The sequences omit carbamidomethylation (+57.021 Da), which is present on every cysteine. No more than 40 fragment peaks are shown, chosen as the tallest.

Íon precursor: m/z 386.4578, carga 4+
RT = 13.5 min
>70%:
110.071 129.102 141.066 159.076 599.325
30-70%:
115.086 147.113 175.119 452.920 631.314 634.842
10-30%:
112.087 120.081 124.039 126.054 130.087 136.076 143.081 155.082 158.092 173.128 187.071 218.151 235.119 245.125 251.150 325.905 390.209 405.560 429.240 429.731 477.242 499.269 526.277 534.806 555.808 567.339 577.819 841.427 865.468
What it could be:
1. GEAASLRARPGSGASR - 99%
Modifications: none
Chemical formula: C61H107N25O22
Monoisotopic mass: 1541.8023 Da
Error: -0.1 ppm
Bond coverage: 8 of 15
Neutral mass: 1541.802 Da
Order taken from the database: G1-E2, S5-R7, A8-R9, P10-G11, G13-S15
Peak labels:
- R-NH3 immonium, 112.09
- internal AA-CO, 115.09
- internal AA, 143.08
- internal PG, 155.08
- y1-NH3, 158.09
- a2, 159.08
- y1, 175.12
- b2, 187.07
- y2-NH3, 245.13
- y4, 390.21
- y12+++, 405.56
- y13+++, 429.24
- y9++, 429.73
- y14+++, 452.92
- y5, 477.24
- y10-NH3++, 499.27
- y11-NH3++, 555.81
- y12-NH3++, 599.33
- y7, 631.31
- y13-NH3++, 634.84
- y9-NH3, 841.43

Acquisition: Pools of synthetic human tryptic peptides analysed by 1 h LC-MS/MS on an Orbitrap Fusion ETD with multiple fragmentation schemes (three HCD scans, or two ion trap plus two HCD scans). The sample: run type: standard. Fragmentation by HCD. Sample: chemically synthesised peptides.